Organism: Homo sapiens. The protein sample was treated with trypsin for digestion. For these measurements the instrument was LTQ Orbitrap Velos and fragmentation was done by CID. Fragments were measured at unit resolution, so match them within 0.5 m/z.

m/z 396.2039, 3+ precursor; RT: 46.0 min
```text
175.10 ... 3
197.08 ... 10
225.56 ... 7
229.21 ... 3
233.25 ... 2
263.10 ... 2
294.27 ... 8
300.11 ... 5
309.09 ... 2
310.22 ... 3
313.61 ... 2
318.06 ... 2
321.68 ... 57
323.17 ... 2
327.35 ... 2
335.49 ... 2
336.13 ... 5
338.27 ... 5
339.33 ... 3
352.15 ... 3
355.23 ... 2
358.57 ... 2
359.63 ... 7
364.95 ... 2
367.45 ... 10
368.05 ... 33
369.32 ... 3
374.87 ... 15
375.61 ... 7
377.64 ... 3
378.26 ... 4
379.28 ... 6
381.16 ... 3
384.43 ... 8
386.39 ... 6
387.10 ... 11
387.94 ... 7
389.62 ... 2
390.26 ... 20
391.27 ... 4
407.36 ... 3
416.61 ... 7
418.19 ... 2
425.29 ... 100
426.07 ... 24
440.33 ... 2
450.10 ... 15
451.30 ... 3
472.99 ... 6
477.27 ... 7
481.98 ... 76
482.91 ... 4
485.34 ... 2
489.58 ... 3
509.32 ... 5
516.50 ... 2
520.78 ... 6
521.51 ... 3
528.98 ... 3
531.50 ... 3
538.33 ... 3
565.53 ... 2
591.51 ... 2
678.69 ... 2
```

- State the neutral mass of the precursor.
  1185.590 Da, which is the difference m/z − 1.00728 multiplied by 3.

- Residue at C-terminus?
  Arginine, symbol R.

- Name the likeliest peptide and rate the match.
  * [Gln->pyro-Glu]-QLLDM[Oxidation]HFKR | very high

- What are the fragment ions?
  175.10 y_1 | 450.10 y_3 | 294.27 y_4²⁺ | 368.05 y_5²⁺ | 425.29 y_6²⁺ | 481.98 y_7²⁺ | 321.68 y_7³⁺ | 538.33 y_8²⁺ | 338.27 b_3 | 197.08 a_2 | 310.22 a_3 | 390.26 prec-H2O³⁺ | 451.30 y_3 13C

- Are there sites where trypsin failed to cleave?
  Yes, 1; the enzyme did not cut after K8.

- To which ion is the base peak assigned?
  m/z 425.29 is due to y_6²⁺, that is, the last 6 residues (DMHFKR), charge 2+.

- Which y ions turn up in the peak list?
  y1, y3, y4, y5, y6, y7 and y8.